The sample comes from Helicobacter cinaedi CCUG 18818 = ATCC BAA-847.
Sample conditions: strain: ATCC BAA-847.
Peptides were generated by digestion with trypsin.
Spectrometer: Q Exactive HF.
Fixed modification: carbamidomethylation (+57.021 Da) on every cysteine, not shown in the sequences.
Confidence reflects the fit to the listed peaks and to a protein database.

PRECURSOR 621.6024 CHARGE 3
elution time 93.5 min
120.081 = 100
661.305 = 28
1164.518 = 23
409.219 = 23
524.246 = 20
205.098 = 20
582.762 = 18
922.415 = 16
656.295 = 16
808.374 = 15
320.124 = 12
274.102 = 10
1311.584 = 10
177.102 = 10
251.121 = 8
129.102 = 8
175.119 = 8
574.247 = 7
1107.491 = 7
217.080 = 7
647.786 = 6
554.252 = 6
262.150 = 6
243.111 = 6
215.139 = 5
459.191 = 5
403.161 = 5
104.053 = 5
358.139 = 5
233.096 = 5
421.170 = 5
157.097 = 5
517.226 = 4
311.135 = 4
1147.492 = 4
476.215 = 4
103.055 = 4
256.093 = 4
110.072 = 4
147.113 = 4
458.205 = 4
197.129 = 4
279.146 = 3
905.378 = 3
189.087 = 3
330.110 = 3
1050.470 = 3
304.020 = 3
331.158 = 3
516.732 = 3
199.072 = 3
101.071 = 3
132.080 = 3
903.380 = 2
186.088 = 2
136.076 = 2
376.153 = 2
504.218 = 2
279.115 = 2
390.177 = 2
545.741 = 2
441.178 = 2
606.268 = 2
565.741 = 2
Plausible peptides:
  FGDTMFGGQNFHDFSR 99%
Mods: none
Molecular formula: C83H111N23O25S
Theoretical neutral mass: 1861.7842 Da
Error: +0.6 ppm
Backbone bonds with an ion: 14 of 15
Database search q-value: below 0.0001
Organism: Helicobacter cinaedi
Measured neutral mass: 1861.785 Da
Stretches of unproven order: F1-G2
Fragment annotation:
101.071: imm(Q)
104.053: imm(M)
110.072: imm(H)
120.081: imm(F)
175.119: y1
177.102: a2
186.088: int(GQ)
189.087: int(DT-28)
199.072: int(DT-18)
205.098: b2
217.080: int(DT)
233.096: int(TM)
243.111: int(QN)
251.121: int(MF-28)
256.093: int(GDT-18)
262.150: y2
274.102: int(GDT)
279.115: int(MF)
320.124: b3
331.158: y5^2
390.177: int(QNF)
403.161: b4-18
409.219: y3
421.170: b4
516.732: y8-18^2
517.226: y8-17^2
524.246: y4
545.741: y9-17^2
554.252: y9^2
574.247: y10-17^2
582.762: y10^2
647.786: y11-17^2
656.295: y11^2
661.305: y5
808.374: y6
922.415: y7
1050.470: y8
1107.491: y9
1147.492: y10-17
1164.518: y10
1311.584: y11